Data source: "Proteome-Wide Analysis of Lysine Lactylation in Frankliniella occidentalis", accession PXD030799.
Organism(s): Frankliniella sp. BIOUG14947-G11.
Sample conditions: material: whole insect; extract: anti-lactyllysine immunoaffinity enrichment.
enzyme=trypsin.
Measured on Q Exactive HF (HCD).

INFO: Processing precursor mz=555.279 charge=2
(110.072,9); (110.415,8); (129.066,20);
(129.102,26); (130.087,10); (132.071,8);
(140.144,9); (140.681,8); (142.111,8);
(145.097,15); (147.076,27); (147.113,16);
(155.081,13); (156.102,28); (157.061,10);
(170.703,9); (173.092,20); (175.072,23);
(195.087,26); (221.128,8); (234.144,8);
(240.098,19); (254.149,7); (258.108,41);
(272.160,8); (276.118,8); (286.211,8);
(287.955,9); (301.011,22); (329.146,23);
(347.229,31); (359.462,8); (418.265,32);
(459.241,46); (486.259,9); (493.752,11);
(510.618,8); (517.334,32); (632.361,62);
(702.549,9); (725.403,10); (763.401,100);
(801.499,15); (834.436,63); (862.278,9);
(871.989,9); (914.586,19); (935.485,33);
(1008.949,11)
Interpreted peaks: 763.401 (y6) | 834.436 (y7) | 632.361 (y5) | 459.241 (y8-H2O(2+)) | 258.108 (b3-H2O) | 935.485 (y8) | 418.265 (y3) | 517.334 (y4) | 347.229 (y2) | 147.076 (a2) | 129.102 (y1-H2O) | 329.146 (b4-H2O) | 175.072 (b2) | 173.092 (TA internal) | 147.113 (y1) | 145.097 (TA-CO internal) | 155.081 (TA-H2O internal) | 157.061 (b2-H2O) | 130.087 (y1-NH3) | 276.118 (b3) | 272.160 (AK[+72.0211] internal)
Matches:
#1 SSTAMDVAK[+72.0211]K, 90%
Monoisotopic mass: 1108.5434 Da; Matched intensity: 66%; Bonds covered: 8 of 9; Protein match: Phosphate carrier protein, mitochondrial (LOC113204863, A0A6J1S5R2)